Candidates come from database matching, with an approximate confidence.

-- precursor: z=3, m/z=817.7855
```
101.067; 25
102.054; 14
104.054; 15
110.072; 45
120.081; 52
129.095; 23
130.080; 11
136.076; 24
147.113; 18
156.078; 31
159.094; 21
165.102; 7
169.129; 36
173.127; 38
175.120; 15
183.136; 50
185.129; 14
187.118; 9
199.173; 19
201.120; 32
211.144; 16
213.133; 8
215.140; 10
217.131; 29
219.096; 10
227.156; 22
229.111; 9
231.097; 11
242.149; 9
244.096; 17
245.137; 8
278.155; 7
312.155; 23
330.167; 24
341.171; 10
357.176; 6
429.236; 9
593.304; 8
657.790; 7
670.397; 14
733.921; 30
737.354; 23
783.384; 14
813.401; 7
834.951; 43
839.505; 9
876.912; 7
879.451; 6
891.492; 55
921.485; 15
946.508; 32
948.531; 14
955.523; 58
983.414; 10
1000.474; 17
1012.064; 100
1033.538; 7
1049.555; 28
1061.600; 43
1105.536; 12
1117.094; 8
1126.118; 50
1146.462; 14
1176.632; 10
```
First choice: VTEVLQLSDALRDDILPELGVR
Confidence: 0.90
Other candidates: n/a
Modifications: none | Formula: C107H183N29O36 | Intensity explained: 47% | Backbone bonds with an ion: 9 of 21 | Stretches of unproven order: Q6-D9, A10-I15, P17-V21
Labelled peaks:
y1+	175.120
y6+	670.397
y13++	733.921
y17++	955.523
y18++	1012.064
y19++	1061.600
y20++	1126.118
y21++	1176.632
b2+	201.120
b3+	330.167
b4+	429.236
b15++	834.951
b16++	891.492
y17-H2O++	946.508
b3-H2O+	312.155
a2+	173.127
int. AL	185.129
int. LP	211.144
int. TE	231.097
int. LQ	242.149
imm. E	102.054

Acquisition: Species sampled: Gallus gallus. enzyme=trypsin. Measured on Q Exactive.